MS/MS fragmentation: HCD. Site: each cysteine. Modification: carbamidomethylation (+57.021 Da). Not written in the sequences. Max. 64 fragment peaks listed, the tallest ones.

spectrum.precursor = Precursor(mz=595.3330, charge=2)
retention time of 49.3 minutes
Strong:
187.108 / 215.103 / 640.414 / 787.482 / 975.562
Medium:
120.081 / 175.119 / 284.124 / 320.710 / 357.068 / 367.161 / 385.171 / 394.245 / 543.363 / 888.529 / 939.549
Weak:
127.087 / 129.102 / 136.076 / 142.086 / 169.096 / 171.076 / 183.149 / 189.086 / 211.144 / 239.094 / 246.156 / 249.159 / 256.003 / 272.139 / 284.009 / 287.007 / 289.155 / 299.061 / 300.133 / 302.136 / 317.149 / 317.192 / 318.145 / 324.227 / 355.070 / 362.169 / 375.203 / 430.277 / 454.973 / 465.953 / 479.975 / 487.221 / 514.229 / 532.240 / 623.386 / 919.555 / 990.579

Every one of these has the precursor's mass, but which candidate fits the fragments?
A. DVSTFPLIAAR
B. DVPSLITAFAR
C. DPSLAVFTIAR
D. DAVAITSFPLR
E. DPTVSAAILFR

A, DVSTFPLIAAR. Match counts for b and y ions: 13 for A, 4 for B, 2 for C, 1 for D and 1 for E.

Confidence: 0.99
Fragment assignments:
  175.12 y1
  246.16 y2
  317.19 y3
  430.28 y4
  543.36 y5
  640.41 y6
  320.71 y6^2
  787.48 y7
  394.25 y7^2
  888.53 y8
  975.56 y9
  215.10 b2
  302.14 b3
  623.39 y6-NH3
  284.12 b3-H2O
  385.17 b4-H2O
  532.24 b5-H2O
  187.11 a2
  171.08 int(ST-H2O)
  183.15 int(PL-CO)
  189.09 int(ST)
  211.14 int(PL)
  324.23 int(PLI)
  120.08 immonium F